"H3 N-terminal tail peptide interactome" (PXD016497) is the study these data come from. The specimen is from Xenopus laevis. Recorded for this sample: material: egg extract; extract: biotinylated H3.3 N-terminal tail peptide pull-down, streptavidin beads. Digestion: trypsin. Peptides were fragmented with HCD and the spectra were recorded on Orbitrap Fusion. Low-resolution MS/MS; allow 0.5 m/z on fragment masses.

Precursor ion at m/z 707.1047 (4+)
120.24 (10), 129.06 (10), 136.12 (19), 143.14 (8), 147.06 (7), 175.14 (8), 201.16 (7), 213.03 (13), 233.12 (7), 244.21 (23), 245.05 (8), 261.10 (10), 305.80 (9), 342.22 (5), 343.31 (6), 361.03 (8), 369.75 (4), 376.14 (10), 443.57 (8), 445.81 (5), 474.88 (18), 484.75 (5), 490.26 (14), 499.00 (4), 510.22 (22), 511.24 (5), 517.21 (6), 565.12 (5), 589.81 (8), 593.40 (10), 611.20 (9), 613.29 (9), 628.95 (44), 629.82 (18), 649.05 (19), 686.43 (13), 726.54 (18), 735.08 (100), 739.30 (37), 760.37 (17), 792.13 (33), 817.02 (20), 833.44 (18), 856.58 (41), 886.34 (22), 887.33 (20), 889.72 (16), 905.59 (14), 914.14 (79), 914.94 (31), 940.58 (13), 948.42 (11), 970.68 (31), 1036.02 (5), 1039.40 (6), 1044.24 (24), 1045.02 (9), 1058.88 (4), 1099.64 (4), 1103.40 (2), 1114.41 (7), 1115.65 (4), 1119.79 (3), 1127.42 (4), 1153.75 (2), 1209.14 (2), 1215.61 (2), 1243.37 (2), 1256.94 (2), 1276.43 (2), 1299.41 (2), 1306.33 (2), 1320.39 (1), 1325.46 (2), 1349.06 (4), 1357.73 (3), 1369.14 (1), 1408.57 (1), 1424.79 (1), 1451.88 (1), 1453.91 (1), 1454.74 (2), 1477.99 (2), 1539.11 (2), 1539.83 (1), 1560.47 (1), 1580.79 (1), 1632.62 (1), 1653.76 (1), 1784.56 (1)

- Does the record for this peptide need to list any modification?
  Modifications to report: none.

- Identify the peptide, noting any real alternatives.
  1. HGTVDTQFIDENPDLFNLRPVQNR	0.99

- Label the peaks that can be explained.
  120.24 immonium F, 175.14 y1, 443.57 b8^2, 510.22 b5, 511.24 b5 M+1, 611.20 b6, 613.29 y5, 628.95 y10^2, 686.43 y11^2, 735.08 y12^2, 739.30 b7, 792.13 y13^2, 856.58 y14^2, 886.34 b8, 914.14 y15^2, 970.68 y16^2, 1044.24 y17^2, 1114.41 b10, 1215.61 a11, 1243.37 b11, 1357.73 b12, 1454.74 b13

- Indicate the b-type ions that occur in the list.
  b5, b6, b7, b8, b10, b11, b12 and b13.

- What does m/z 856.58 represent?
  For m/z 856.58, the assignment is y14^2: the last 14 residues (ENPDLFNLRPVQNR), charge 2+.